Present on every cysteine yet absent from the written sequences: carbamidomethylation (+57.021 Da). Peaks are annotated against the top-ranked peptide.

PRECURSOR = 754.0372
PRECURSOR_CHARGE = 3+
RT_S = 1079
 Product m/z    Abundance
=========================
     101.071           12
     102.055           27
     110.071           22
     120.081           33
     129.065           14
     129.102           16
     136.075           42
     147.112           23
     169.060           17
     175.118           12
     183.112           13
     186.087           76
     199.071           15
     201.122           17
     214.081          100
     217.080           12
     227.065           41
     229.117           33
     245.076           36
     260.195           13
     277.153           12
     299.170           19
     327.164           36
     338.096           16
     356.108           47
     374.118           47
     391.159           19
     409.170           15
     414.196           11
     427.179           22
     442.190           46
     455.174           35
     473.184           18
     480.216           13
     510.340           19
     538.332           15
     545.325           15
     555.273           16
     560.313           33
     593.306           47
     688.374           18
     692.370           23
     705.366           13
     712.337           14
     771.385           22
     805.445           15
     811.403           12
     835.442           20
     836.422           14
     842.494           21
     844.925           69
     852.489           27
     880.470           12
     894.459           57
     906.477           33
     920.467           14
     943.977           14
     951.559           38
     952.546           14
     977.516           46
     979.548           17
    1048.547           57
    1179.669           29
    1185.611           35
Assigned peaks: 175.12: y1 +R, 560.31: y6, 688.37: y7 +Q, 835.44: y8 +F, 906.48: y9 +A, 977.52: y10 +A, 1048.55: y11 +A, 1185.61: y12 +H, 593.31: y12++, 771.39: y15++ +DQL, 844.93: y16++ +F, 894.46: y17++ +V, 245.08: b2 +ED, 374.12: b3 +E, 473.18: b4 +V, 705.37: y14-NH3++, 836.42: y16-NH3++, 227.07: b2-H2O, 356.11: b3-H2O, 455.17: b4-H2O, 102.06: a1, 217.08: a2, 186.09: int. QG, 201.12: int. EV-CO, 229.12: int. EV, 391.16: int. FDQ, 101.07: imm(Q), 110.07: imm(H), 120.08: imm(F)
Sequence: EDEVVFDQLHAAAFQGSALGR (99%)
Modified residues: none
Elemental formula: C99H150N28O33
Theoretical neutral mass: 2259.0920 Da
Precursor mass error: -1.0 ppm
Intensity explained: 56%
Protein's organism: Dictyostelium discoideum
Order not shown by the fragments: E1-D2, D7-L9, G16-G20

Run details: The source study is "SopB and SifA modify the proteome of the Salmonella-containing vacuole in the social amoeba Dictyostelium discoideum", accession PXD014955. Species in the dataset: Dictyostelium discoideum and Salmonella enterica subsp. enterica serovar Typhimurium str. 14028S. Conditions of this sample: fraction: gel slice 7. The protein sample was treated with trypsin for digestion. The measurements used Q Exactive as the mass spectrometer and HCD for fragmentation.